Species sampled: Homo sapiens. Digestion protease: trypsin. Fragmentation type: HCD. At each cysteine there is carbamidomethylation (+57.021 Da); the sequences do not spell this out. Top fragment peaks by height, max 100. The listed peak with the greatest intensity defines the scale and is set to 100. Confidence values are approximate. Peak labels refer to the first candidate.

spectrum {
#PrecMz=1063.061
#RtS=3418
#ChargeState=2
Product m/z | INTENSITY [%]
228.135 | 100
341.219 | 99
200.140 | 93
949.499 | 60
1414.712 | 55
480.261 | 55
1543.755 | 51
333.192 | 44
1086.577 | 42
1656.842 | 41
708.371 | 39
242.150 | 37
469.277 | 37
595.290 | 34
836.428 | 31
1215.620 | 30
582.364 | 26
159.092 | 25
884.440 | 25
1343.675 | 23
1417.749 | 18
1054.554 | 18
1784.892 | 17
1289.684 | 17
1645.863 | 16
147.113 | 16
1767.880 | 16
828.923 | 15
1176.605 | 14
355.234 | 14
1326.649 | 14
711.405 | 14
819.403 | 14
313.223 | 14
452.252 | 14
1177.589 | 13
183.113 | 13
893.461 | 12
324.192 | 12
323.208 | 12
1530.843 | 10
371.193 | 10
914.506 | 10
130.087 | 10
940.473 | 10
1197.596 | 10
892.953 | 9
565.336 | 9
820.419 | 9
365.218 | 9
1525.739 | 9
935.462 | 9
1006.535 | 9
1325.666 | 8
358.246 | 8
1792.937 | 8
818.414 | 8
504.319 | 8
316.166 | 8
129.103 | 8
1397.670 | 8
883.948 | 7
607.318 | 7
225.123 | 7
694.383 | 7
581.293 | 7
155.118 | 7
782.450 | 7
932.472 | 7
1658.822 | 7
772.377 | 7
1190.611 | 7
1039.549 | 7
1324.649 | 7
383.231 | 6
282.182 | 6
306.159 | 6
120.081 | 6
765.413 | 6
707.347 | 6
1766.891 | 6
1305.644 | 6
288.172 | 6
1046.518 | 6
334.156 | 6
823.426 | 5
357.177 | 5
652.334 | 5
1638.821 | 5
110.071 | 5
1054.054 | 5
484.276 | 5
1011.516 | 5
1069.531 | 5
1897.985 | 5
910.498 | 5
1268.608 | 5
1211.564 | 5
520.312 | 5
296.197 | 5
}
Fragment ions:
147.113  y1 +K
333.192  y2 +W
480.261  y3 +F
595.290  y4 +D
708.371  y5 +L
836.428  y6 +Q
1086.577  y8 +HL
1215.620  y9 +E
1343.675  y10 +Q
1414.712  y11 +A
1543.755  y12 +E
772.377  y12(2+)
1656.842  y13 +L
828.923  y13(2+)
1784.892  y14 +Q
892.953  y14(2+)
1897.985  y15 +L
228.135  b2 +NL
341.219  b3 +L
469.277  b4 +Q
582.364  b5 +L
711.405  b6 +E
782.450  b7 +A
910.498  b8 +Q
1039.549  b9 +E
1176.605  b10 +H
1289.684  b11 +L
1417.749  b12 +Q
1530.843  b13 +L
1645.863  b14 +D
823.426  b14(2+)
1792.937  b15 +F
129.103  y1-H2O
130.087  y1-NH3
316.166  y2-NH3
818.414  y6-H2O
819.403  y6-NH3
1197.596  y9-H2O
1325.666  y10-H2O
1326.649  y10-NH3
1397.670  y11-NH3
1525.739  y12-H2O
1638.821  y13-H2O
820.419  y13-NH3(2+)
1766.891  y14-H2O
1767.880  y14-NH3
883.948  y14-H2O(2+)
884.440  y14-NH3(2+)
323.208  b3-H2O
324.192  b3-NH3
452.252  b4-NH3
565.336  b5-NH3
694.383  b6-NH3
765.413  b7-NH3
893.461  b8-NH3
200.140  a2
313.223  a3
1054.054  precursor-H2O(2+)
1054.554  precursor-NH3(2+)
242.150  internal LQ
306.159  internal FW-CO
334.156  internal FW
355.234  internal LLQ
357.177  internal QLD
371.193  internal QLE
484.276  internal LQLE
110.071  H immonium
120.081  F immonium
159.092  W immonium
Potential peptides:
- NLLQLEAQEHLQLDFWK | secure, 99%
PTMs: none | Formula: C98H149N25O28 | Calculated monoisotopic mass: 2124.1004 Da | Matched intensity: 84% | Order not shown by the fragments: N1-L2